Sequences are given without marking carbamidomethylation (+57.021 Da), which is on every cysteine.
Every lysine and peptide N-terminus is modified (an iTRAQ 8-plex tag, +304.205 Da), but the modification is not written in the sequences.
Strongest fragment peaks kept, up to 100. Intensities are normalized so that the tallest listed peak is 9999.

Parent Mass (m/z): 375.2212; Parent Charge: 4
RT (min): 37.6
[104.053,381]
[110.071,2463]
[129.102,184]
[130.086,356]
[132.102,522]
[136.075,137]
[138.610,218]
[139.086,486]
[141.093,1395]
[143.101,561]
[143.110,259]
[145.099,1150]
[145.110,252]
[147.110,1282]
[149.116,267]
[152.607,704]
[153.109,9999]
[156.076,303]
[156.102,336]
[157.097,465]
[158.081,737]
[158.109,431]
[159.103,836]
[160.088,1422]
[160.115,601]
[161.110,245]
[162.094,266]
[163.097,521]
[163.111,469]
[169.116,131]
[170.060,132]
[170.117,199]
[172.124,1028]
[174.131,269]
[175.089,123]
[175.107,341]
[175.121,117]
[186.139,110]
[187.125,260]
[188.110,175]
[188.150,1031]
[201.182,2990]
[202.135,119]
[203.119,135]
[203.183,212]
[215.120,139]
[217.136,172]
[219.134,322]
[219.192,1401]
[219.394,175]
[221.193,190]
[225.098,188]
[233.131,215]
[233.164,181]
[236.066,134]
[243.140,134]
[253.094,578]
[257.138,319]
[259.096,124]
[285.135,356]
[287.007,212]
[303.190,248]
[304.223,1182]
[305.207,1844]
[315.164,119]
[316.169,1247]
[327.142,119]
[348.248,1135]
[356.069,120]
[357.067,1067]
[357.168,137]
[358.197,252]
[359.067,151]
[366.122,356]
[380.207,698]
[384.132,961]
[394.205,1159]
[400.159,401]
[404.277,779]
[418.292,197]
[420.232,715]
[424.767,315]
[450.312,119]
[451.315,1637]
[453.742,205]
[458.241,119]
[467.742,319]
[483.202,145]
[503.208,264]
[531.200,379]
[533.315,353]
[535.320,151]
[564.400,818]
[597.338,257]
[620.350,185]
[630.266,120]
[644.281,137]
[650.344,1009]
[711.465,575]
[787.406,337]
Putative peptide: VMDHFIK, probability 99%
Modified residues: only the fixed ones | Calculated mass: 1496.8635 Da | Bonds covered: 6 of 6 | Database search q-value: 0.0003
Matched peaks:
- 104.053: imm M
- 110.071: imm H
- 394.205: b4^2
- 404.277: b1
- 424.767: y4^2
- 451.315: y1
- 467.742: b5^2
- 535.320: b2
- 564.400: y2
- 650.344: b3
- 711.465: y3
- 787.406: b4

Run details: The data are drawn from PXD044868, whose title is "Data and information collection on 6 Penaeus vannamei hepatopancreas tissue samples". Biological source: Penaeus vannamei. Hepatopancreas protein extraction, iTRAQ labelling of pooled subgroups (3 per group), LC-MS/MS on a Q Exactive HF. Sample conditions: material: hepatopancreas; treatment: white spot syndrome virus infection; time: 12 h post infection. Enzymatic digestion was performed using trypsin. MS instrument: Q Exactive HF.